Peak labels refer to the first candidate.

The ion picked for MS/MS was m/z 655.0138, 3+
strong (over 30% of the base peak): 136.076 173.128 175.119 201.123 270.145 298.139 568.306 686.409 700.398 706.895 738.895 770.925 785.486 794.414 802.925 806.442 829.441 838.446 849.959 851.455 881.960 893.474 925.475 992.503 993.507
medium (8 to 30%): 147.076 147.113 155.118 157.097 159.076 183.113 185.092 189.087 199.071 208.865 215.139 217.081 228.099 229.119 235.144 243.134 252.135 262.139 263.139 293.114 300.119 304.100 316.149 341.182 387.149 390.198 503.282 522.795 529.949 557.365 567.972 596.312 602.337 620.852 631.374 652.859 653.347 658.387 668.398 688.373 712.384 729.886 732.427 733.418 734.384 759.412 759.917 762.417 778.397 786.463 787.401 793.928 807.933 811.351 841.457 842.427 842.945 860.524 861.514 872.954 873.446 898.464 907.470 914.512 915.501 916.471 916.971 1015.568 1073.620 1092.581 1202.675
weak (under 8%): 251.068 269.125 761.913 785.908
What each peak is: 849.96 -> y15-CH4SO^2, 802.93 -> y13^2, 893.47 -> y16-CH4SO^2, 881.96 -> y15^2, 925.48 -> y16^2, 706.90 -> y12-CH4SO^2, 738.90 -> y12^2, 173.13 -> a2, 770.93 -> y13-CH4SO^2, 201.12 -> b2, 829.44 -> y14-H2O^2, 175.12 -> y1, 806.44 -> y14-CH4SO^2, 270.15 -> b3-H2O, 794.41 -> y13-NH3^2, 838.45 -> y14^2, 688.37 -> y11^2, 916.97 -> y16-NH3^2, 183.11 -> b2-H2O, 596.31 -> y9^2, 652.86 -> y10^2, 620.85 -> y10-CH4SO^2, 793.93 -> y13-H2O^2, 916.47 -> y16-H2O^2, 873.45 -> y15-NH3^2, 341.18 -> b4-H2O, 387.15 -> internal-QEE, 522.80 -> y8^2, 729.89 -> y12-H2O^2, 872.95 -> y15-H2O^2
Likeliest peptide: LSSAQTALM(ox)LQEETIRR - 0.99
Mods: oxidation on M9; Share of listed intensity explained: 45%; Bonds covered: 10 of 16; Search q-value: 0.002; Source protein: Rootletin-like coiled-coil domain-containing protein (pdam_00009995, A0A3M6V0K0); Protein positions: 1603-1619; Order not fixed by the main ion series: L10-R16

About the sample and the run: Organism of origin: Pocillopora acuta. Sample conditions: material: whole larvae (pool of 10); time: planula larva. Digestion protease: trypsin. Fragmentation was carried out by HCD, with Q Exactive HF as the instrument.